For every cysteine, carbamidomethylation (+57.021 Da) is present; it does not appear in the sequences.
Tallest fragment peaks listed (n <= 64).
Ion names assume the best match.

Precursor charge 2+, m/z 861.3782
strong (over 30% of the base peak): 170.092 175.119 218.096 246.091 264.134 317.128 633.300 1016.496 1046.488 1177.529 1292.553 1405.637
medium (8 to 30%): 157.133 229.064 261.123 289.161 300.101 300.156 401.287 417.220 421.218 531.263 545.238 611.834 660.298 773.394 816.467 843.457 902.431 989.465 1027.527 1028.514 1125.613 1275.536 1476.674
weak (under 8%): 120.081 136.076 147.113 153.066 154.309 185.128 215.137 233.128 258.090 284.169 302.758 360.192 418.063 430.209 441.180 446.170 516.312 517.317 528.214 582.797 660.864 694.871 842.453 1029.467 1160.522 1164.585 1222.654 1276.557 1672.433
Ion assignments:
* 175.119 = y1
* 289.161 = y2
* 417.220 = y3
* 531.263 = y4
* 773.394 = y6
* 902.431 = y7
* 989.465 = y8
* 1046.488 = y9
* 1177.529 = y10
* 1292.553 = y11
* 1405.637 = y12
* 1476.674 = y13
* 246.091 = b2
* 317.128 = b3
* 430.209 = b4
* 545.238 = b5
* 1029.467 = y9-NH3
* 1275.536 = y11-NH3
* 229.064 = b2-NH3
* 300.101 = b3-NH3
* 528.214 = b5-NH3
* 218.096 = a2
* 157.133 = int. AL-CO
* 185.128 = int. AL
* 300.156 = int. ALD
Proposed peptide: NMALDMGSELENQNR (confidence 90%)
Monoisotopic mass: 1720.7509 Da
Precursor error: -5.2 ppm
Share of listed intensity explained: 65%
Neutral mass: 1720.742 Da

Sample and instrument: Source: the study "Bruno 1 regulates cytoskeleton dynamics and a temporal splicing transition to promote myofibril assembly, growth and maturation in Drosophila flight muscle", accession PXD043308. The material is from Drosophila melanogaster. Sample details: material: flight muscle. Digested with trypsin. The instrument in this experiment was Q Exactive HF; ions were fragmented by HCD.